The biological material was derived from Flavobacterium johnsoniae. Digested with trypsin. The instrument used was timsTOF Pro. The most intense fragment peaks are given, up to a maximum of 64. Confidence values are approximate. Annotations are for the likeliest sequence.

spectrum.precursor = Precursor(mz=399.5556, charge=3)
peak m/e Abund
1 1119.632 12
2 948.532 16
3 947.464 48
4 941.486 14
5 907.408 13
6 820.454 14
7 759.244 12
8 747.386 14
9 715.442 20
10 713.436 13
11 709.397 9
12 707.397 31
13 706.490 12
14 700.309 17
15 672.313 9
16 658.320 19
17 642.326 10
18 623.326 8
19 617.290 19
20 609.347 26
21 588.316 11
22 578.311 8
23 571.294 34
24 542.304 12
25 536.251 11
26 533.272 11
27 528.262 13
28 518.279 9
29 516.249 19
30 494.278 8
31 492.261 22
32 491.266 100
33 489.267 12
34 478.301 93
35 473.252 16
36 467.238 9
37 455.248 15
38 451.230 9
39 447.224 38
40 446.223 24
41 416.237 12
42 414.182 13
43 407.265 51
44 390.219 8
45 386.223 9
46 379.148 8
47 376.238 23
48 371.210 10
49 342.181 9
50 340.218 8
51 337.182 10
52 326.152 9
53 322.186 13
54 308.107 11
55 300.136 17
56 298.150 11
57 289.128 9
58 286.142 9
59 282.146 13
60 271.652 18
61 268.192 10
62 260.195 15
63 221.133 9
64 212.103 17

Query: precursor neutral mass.
Result 1195.645 Da; calc: (m/z − 1.00728) × 3.

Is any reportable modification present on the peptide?
No modification to report.

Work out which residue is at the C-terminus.
Lysine, K.

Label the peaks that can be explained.
260.195 y2 +LK, 407.265 y3 +F, 478.301 y4 +A, 609.347 y5 +M, 820.454 y7 +NP, 948.532 y8 +K, 491.266 b4, 588.316 b5 +P, 473.252 b4-H2O, 571.294 b5-NH3, 286.142 b5-NH3++, 300.136 PMA internal, 414.182 NPMA internal

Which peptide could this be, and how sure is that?
TFKNPMAFLK (confidence 99%)

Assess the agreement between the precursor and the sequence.
Error in ppm: +2.2 (calculated m/z 399.5547).

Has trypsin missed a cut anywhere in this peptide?
Yes: after K3 (1 in all).

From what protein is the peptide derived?
Lipoprotein (SAMN05444388_10516, A0A1M7BZZ2), residues 107 to 116.